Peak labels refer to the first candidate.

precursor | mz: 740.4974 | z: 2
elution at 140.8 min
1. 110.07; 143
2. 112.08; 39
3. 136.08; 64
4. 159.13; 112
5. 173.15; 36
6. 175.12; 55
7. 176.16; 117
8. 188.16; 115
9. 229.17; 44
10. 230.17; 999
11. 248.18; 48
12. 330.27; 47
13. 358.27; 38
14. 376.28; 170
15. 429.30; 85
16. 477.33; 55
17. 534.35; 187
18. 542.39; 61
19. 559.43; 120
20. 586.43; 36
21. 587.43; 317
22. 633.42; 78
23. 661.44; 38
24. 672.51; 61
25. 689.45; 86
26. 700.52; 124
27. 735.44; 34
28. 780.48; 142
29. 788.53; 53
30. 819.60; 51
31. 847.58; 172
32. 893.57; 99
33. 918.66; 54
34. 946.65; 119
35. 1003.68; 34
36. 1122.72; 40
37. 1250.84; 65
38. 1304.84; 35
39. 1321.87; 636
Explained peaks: y1 = 376.28, y2 = 477.33, y3 = 534.35, y4 = 633.42, y5 = 780.48, y6 = 893.57, b1 = 587.43, b2 = 700.52, b3 = 847.58, b4 = 946.65, b5 = 1003.68, y1-H2O = 358.27, a1 = 559.43, a2 = 672.51, a3 = 819.60, a4 = 918.66, whole tag = 230.17
Interpretation: [+229.1629]-K[+229.1629]IFVGTK[+229.1629] (prob. 99%)
Precursor error: +0.6 ppm | Backbone bonds with an ion: 6 of 6 | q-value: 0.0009 | Protein match: Small ribosomal subunit protein eS4 (Rps4x, P62702) | Position in protein: 128-134 | Organism: Mus musculus | Residues the ladder does not order: none

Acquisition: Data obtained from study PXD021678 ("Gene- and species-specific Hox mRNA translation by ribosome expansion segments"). Organism of origin: Mus musculus. Sample details: strain: C3H/10T1/2; material: cell lysate; extract: 4xS1m aptamer RNA pulldown, RNase A eluate. Enzyme used for proteolysis: trypsin. Precursors were fragmented using HCD; instrument: LTQ Orbitrap Elite.